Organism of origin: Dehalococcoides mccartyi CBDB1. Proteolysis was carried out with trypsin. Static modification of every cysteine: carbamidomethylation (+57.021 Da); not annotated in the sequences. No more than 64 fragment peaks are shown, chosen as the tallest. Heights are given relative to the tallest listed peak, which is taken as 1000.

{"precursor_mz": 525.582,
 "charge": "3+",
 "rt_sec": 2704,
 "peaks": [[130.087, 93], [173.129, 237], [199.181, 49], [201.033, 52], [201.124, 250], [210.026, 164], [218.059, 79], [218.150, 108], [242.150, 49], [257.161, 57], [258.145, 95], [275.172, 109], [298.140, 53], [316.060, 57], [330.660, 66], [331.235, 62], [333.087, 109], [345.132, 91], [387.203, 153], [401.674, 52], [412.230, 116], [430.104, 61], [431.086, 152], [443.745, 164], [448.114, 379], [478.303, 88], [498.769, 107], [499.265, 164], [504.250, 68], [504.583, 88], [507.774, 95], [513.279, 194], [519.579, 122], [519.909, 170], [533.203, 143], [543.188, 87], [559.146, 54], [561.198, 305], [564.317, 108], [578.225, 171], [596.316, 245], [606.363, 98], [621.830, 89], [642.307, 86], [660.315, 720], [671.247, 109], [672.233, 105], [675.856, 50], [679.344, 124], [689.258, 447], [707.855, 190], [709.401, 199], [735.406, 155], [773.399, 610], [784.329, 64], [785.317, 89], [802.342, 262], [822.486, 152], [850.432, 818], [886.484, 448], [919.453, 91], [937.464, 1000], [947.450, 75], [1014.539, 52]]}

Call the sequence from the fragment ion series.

Since the precursor at m/z 525.582 has charge 3+, its neutral mass is 1573.724 Da.

y ladder, starting at 19.018 for water plus a proton, read from the C-terminus:
y2 275.172: +256.154 = a gap consistent with K + Q
y3 412.230: +137.058 = H
y4 513.279: +101.049 = T
y5 660.315: +147.036 = M(+15.99)
y6 773.399: +113.084 = L/I
y7 886.484: +113.085 = L/I
y8 1014.539: +128.055 = Q
Spacing between the final y ion and MH+: 560.19 = a gap of unknown composition

Series: b; read from: N-terminus; start: a proton (1.007):
b2 218.059: +217.052 = a gap consistent with C(+57.02) + G
b3 333.087: +115.028 = D
b4 448.114: +115.027 = D
b5 561.198: +113.084 = L/I
b6 689.258: +128.060 = Q
b7 802.342: +113.084 = L/I

So far the sequence reads <217.052>DDLQLLM[Oxidation]TH<256.154>, with masses in place of the unread parts. Mass does not tell L from I, so L stands for either.

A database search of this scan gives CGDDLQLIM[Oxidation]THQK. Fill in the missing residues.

217.052 = C[Carbamidomethyl]G (calculated 217.052)
256.154 = QK (calculated 256.154)
Peptide mass: 1573.723 Da (calculated).

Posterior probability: 99%
Peak assignments: 275.17 -> y2, 412.23 -> y3, 513.28 -> y4, 660.32 -> y5, 330.66 -> y5²⁺, 773.40 -> y6, 387.20 -> y6²⁺, 886.48 -> y7, 443.75 -> y7²⁺, 1014.54 -> y8, 507.77 -> y8²⁺, 564.32 -> y9²⁺, 621.83 -> y10²⁺, 679.34 -> y11²⁺, 707.86 -> y12²⁺, 218.06 -> b2, 333.09 -> b3, 448.11 -> b4, 561.20 -> b5, 689.26 -> b6, 802.34 -> b7, 130.09 -> y1-NH3, 257.16 -> y2-H2O, 258.15 -> y2-NH3, 596.32 -> y5-CH4SO, 642.31 -> y5-H2O, 709.40 -> y6-CH4SO, 822.49 -> y7-CH4SO, 498.77 -> y8-H2O²⁺, 499.27 -> y8-NH3²⁺, 675.86 -> y12-CH4SO²⁺, 430.10 -> b4-H2O, 543.19 -> b5-H2O, 671.25 -> b6-H2O, 672.23 -> b6-NH3, 784.33 -> b7-H2O, 785.32 -> b7-NH3, 533.20 -> a5, 504.25 -> precursor-CH4SO³⁺, 519.58 -> precursor-H2O³⁺, 519.91 -> precursor-NH3³⁺, 242.15 -> internal LQ, 504.58 -> precursor-CH4SO³⁺ isotope
Probably co-isolated: LSDEQFLAK, 2+, precursor 525.78. Ions: 201.12 -> b2, 218.15 -> y2, 331.24 -> y3, 478.30 -> y4, 606.36 -> y5, 735.41 -> y6, 850.43 -> y7, 937.46 -> y8